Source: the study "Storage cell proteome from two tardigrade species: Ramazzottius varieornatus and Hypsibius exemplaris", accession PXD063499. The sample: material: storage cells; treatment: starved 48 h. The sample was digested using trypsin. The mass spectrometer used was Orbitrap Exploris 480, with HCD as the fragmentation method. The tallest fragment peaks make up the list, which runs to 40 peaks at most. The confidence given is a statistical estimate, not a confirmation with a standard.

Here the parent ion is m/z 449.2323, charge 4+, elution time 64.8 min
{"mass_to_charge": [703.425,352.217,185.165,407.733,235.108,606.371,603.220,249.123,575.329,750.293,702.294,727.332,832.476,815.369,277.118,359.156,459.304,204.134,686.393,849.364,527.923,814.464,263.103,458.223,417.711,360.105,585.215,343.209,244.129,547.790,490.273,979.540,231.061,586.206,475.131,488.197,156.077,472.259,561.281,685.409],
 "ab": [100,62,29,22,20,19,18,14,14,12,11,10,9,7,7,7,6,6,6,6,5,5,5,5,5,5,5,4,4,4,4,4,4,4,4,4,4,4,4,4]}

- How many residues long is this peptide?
  It has 15 residues.

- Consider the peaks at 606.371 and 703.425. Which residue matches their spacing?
  Delta = 97.054; match: proline (P) (residue mass 97.053).

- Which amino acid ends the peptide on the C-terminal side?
  K, that is, lysine.

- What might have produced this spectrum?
  LVKDDEDFEPFRVGK, 0.99

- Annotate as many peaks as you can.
  204.134 [y_2]; 459.304 [y_4]; 606.371 [y_5]; 703.425 [y_6]; 352.217 [y_6(2+)]; 832.476 [y_7]; 979.540 [y_8]; 490.273 [y_8(2+)]; 547.790 [y_9(2+)]; 727.332 [y_12(2+)]; 527.923 [y_13(3+)]; 815.369 [b_7]; 686.393 [y_6-17]; 814.464 [y_7-18]; 407.733 [y_7-18(2+)]; 185.165 [a_2]; 231.061 [int DD]; 235.108 [int DF-28]; 244.129 [int KD]; 249.123 [int FE-28]; 263.103 [int DF]; 277.118 [int FE]; 359.156 [int KDD]; 360.105 [int DDE]; 458.223 [int VKDD]; 475.131 [int DDED]; 488.197 [int KDDE]